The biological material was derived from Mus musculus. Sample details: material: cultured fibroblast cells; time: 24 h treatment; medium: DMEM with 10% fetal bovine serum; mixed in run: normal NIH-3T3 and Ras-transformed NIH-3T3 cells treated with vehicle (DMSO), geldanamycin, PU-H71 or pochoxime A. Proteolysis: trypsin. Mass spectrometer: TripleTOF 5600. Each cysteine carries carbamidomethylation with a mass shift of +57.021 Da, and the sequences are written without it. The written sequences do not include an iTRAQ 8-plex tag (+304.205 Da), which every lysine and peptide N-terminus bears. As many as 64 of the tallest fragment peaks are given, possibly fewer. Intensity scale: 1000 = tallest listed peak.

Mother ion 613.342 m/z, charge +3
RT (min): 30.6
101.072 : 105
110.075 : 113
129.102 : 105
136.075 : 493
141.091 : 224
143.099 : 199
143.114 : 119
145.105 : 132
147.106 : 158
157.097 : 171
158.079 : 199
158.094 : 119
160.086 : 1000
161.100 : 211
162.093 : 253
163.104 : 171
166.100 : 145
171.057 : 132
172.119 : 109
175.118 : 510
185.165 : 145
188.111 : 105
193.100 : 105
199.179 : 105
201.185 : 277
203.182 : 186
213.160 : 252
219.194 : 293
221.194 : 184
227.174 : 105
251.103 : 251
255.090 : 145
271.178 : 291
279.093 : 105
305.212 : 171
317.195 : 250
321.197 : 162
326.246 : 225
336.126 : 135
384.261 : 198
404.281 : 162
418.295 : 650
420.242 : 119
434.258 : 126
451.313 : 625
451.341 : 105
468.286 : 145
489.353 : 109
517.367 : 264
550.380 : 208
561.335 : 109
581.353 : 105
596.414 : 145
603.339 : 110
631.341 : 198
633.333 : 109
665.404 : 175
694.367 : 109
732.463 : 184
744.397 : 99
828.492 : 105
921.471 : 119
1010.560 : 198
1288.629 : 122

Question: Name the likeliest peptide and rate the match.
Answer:
- LVTGGYDYDVK (confident, 99%)

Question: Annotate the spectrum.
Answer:
136.075  immonium Y
305.212  intact tag
418.295  b1
451.313  y1
517.367  b2
550.380  y2
665.404  y3
732.463  b5
828.492  y4
1010.560  b7
1288.629  b9